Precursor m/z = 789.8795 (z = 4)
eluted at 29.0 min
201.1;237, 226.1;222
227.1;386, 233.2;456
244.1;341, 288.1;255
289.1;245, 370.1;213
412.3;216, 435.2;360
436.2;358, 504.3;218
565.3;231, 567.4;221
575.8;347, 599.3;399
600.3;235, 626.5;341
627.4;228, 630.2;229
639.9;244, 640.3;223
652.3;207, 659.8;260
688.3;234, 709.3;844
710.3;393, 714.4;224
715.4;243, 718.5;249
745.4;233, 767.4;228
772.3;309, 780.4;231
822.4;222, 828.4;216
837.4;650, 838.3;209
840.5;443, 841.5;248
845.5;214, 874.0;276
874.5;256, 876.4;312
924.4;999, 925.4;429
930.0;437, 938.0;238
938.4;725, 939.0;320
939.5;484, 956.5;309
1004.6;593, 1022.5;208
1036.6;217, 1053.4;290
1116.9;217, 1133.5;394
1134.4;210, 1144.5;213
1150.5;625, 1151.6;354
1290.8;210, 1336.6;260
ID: LERDLSNKKIYQEEEMPESGAGSEFNR, 0.99
PTMs: none
Elemental formula: C133H210N38O49S
Monoisotopic mass: 3155.4830 Da
Precursor error: +1.9 ppm
Intensity explained: 45%
Bonds covered: 15 of 26
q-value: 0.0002
Organism: Homo sapiens
Residues the ladder does not order: L1-S6, K9-E14, N26-R27
Fragment matches: 289.1: y2, 436.2: y3, 565.3: y4, 575.8: y11²⁺, 599.3: b10²⁺ or a5, 652.3: y5, 709.3: y6, 710.3: y6 iso1, 714.4: b6, 745.4: b18³⁺ or b12²⁺, 780.4: y7, 828.4: b7, 837.4: y8, 838.3: y8 iso1, 874.0: b14²⁺, 924.4: y9, 925.4: y9 iso1, 939.0: b15²⁺, 956.5: b8, 1053.4: y10, 1116.9: b18²⁺, 1133.5: y11-NH3, 1134.4: y11-NH3 iso1, 1150.5: y11, 1151.6: y11 iso1

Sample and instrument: Sample from Homo sapiens. Recorded for this sample: strain: HEK293A; material: cells; genotype: co-transfected NTD-RRP1B and CTD-PP1g split TurboID; treatment: biotin labeling; time: 4 h biotin labeling; extract: streptavidin affinity purification, on-bead digestion. Proteins were subjected to digestion with trypsin. Recorded with HCD fragmentation (instrument: LTQ Orbitrap). Fragment tolerance: 0.5 m/z.